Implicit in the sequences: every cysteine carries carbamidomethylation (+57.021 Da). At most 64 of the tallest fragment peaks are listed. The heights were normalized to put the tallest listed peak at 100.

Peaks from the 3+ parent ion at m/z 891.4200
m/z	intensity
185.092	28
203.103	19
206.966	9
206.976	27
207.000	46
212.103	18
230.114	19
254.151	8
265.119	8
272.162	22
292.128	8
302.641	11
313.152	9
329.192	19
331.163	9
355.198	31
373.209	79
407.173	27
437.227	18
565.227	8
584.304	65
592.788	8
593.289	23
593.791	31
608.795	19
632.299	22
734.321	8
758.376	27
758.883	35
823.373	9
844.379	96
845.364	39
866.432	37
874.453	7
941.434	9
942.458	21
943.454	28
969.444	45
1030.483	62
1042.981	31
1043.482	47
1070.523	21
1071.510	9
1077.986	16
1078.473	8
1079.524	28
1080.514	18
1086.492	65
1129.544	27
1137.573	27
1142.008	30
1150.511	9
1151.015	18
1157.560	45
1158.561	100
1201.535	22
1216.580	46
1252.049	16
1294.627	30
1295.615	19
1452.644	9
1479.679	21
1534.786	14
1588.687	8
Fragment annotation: 584.304 is y5 | 866.432 is y8 +GPQ | 1070.523 is y10 +GF | 1157.560 is y11 +S | 1294.627 is y12 +H | 1479.679 is y14 +GQ | 969.444 is y19++ | 1042.981 is y20++ +F | 1086.492 is y21++ +S | 272.162 is b3 +AVT | 373.209 is b4 +T | 1150.511 is b23++ | 1077.986 is y21-NH3++ | 254.151 is b3-H2O | 355.198 is b4-H2O | 1142.008 is b23-NH3++ | 292.128 is internal-SFG | 313.152 is internal-TTQ-H2O | 331.163 is internal-TTQ | 1043.482 is y20++ isotope | 1151.015 is b23++ isotope
Top hit: AVTTQSFGSNAEGQHSGFGPQPNPEK
Match confidence: 90%
Not ruled out: -
Elemental formula: C114H170N34O41; Calculated monoisotopic mass: 2671.2263 Da; Intensity explained: 38%; Protein match: Leukocyte receptor cluster member 8 (LENG8, Q96PV6); Organism: Homo sapiens; Order not fixed by the main ion series: A1-T3, G8-E12, G13-Q14, G17-F18, G19-Q21, P22-N23, P24-K26

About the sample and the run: Organism: Homo sapiens. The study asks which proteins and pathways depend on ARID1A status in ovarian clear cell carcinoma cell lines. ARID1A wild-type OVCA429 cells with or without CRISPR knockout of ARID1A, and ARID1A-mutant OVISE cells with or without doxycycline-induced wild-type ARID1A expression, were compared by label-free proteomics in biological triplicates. Sample conditions: strain: OVISE; material: cultured cells; genotype: ARID1A mutant with tet-inducible wild-type ARID1A; treatment: vehicle (DMSO); time: 96 h; medium: RPMI 1640 with 10% fetal calf serum. MS/MS fragmentation: HCD.